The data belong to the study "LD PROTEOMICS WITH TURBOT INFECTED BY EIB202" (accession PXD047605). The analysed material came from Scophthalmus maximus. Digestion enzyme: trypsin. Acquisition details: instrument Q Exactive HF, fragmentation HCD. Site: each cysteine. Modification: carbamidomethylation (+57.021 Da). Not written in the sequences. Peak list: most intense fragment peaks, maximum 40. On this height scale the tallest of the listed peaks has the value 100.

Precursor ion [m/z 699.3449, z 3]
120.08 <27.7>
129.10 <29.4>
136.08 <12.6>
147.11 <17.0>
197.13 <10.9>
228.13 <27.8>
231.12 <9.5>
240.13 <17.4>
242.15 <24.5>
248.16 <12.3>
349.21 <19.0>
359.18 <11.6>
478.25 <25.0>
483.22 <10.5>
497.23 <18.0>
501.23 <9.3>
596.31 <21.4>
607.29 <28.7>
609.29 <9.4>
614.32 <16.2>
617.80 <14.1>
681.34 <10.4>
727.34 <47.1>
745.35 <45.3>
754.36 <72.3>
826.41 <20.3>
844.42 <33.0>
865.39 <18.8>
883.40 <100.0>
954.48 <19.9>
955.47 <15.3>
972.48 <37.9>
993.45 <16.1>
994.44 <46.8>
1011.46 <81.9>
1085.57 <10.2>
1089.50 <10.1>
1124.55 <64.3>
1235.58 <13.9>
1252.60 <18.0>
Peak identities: 120.08 (immonium F), 129.10 (y1-H2O), 147.11 (y1), 228.13 (internal VQ), 231.12 (y4-NH3^2+), 240.13 (b2-H2O), 242.15 (internal QL), 248.16 (y2), 349.21 (y3), 478.25 (y4), 483.22 (b4-H2O), 497.23 (y8-H2O^2+), 501.23 (b4), 596.31 (b5-H2O), 607.29 (y5), 614.32 (b5), 617.80 (y10-H2O^2+), 727.34 (b6-H2O), 745.35 (b6), 754.36 (y6), 826.41 (b7-H2O), 844.42 (b7), 865.39 (y7-H2O), 883.40 (y7), 954.48 (b8-H2O), 972.48 (b8), 993.45 (y8-H2O), 994.44 (y8-NH3), 1011.46 (y8), 1085.57 (b9), 1124.55 (y9), 1235.58 (y10-NH3), 1252.60 (y10)
Leading candidate: EKQDLMVQLQEFEETTK
Estimated confidence: 99%
Molecular formula: C90H146N22O33S
Monoisotopic mass: 2095.0143 Da
Error: -0.7 ppm
Backbone bonds with an ion: 13 of 16
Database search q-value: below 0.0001